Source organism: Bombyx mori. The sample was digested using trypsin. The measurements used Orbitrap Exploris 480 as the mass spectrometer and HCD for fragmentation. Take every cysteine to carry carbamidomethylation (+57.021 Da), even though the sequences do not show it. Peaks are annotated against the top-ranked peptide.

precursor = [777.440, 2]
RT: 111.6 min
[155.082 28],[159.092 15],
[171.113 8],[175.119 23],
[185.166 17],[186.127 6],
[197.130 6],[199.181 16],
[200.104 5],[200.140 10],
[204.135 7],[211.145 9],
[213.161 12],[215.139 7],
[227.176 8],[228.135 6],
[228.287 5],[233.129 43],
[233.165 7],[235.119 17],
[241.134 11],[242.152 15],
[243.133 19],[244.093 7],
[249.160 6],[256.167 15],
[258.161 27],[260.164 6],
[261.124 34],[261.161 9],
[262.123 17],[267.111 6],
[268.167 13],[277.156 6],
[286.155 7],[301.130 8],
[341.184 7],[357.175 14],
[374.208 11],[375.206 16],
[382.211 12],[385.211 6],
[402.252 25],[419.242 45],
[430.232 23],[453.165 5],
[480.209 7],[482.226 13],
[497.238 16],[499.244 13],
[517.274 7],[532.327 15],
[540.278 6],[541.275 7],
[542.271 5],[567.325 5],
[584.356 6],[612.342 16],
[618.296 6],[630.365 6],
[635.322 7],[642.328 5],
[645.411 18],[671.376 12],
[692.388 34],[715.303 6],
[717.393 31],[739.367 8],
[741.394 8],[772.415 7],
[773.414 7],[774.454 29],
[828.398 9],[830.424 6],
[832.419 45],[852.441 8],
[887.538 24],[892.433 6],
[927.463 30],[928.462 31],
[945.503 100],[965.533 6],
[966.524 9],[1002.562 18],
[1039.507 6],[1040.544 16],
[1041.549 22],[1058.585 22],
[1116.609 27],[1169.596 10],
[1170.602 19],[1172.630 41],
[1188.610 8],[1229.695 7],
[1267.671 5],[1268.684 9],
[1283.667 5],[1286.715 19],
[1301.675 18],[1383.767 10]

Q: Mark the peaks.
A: [(175.119, "y1"), (419.242, "y3"), (532.327, "y4"), (645.411, "y5"), (774.454, "y6"), (887.538, "y7"), (1002.562, "y8"), (1116.609, "y9"), (1229.695, "y10"), (1286.715, "y11"), (1383.767, "y12"), (692.388, "y12²⁺"), (171.113, "b2"), (268.167, "b3"), (382.211, "PGLN internal"), (497.238, "PGLND internal")]

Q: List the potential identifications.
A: VAPGLNDLEIIPFR
Confidence: confident, 99%
Another precursor seems to contribute: VLVYHEGELFPYLFNIPHYTPDKAQL/4 at m/z 776.66, with b2 213.161, y2 260.164, y6 671.376, b6 741.394, b8 927.463, b9 1040.544, y10 1169.596